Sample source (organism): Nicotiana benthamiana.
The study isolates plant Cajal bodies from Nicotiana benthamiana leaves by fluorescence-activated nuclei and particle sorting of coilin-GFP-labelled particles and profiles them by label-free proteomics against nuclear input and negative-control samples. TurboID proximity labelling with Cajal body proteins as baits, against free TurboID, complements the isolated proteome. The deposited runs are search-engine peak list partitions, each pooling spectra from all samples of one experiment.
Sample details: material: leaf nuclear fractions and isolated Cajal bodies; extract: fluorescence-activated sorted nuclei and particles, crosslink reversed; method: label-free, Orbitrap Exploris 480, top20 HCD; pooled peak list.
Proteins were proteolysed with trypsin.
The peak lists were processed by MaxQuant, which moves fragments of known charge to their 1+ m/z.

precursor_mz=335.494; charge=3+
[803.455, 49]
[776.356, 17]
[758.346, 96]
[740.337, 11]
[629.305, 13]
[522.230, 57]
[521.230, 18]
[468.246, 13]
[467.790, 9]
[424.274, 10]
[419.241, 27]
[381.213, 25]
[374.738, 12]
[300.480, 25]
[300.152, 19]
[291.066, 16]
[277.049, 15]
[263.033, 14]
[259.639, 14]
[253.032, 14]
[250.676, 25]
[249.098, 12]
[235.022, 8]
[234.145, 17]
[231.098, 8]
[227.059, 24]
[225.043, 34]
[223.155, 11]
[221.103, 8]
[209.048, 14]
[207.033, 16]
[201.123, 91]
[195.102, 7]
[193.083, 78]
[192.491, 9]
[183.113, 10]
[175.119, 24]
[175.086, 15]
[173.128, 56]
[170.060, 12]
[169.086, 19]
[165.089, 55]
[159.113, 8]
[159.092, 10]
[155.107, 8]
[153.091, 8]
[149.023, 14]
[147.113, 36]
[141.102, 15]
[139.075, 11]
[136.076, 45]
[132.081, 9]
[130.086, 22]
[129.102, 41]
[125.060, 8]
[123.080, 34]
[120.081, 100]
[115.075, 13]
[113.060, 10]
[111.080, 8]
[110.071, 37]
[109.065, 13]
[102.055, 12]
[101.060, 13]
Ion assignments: 120.081 -> F immonium | 758.346 -> y6-H2O | 201.123 -> a2 | 129.102 -> y1-H2O | 110.071 -> H immonium | 147.113 -> y1 | 381.213 -> y3 | 130.086 -> y1-NH3 | 776.356 -> y6 | 234.145 -> y2 | 259.639 -> y4^2 | 629.305 -> y5-H2O | 109.065 -> y2-NH3^2 | 102.055 -> E immonium
Best match: DLEEHFSK
Estimated probability: 99%
Molecular formula: C44H65N11O16